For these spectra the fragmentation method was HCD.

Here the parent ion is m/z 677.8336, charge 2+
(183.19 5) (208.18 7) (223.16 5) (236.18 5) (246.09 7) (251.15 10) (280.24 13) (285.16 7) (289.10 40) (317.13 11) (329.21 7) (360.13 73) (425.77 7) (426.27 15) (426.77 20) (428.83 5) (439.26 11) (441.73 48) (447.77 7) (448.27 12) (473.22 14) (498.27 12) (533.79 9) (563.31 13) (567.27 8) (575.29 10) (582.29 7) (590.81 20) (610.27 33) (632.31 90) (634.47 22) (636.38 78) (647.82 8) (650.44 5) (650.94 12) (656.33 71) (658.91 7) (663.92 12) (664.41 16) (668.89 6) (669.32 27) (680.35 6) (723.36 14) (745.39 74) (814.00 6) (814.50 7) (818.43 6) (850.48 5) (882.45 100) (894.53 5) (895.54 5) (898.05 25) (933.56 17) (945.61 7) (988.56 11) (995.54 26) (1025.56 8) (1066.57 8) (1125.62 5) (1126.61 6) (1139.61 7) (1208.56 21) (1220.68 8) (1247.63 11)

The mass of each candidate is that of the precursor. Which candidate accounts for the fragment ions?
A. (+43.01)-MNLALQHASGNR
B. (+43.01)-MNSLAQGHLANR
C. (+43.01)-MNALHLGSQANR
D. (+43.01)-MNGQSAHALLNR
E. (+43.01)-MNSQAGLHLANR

(+43.01)-MNALHLGSQANR (C).

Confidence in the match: 99%
Peaks accounted for:
m/z 223.16: LH-CO internal
m/z 251.15: LH internal
m/z 289.10: b(2)
m/z 360.13: b(3)
m/z 441.73: y(8)(2+)
m/z 473.22: b(4)
m/z 498.27: y(9)(2+)
m/z 533.79: y(10)(2+)
m/z 575.29: y(5)
m/z 590.81: y(11)(2+)
m/z 610.27: b(5)
m/z 632.31: y(6)
m/z 669.32: precursor-NH3(2+)
m/z 723.36: b(6)
m/z 745.39: y(7)
m/z 882.45: y(8)
m/z 995.54: y(9)
m/z 1066.57: y(10)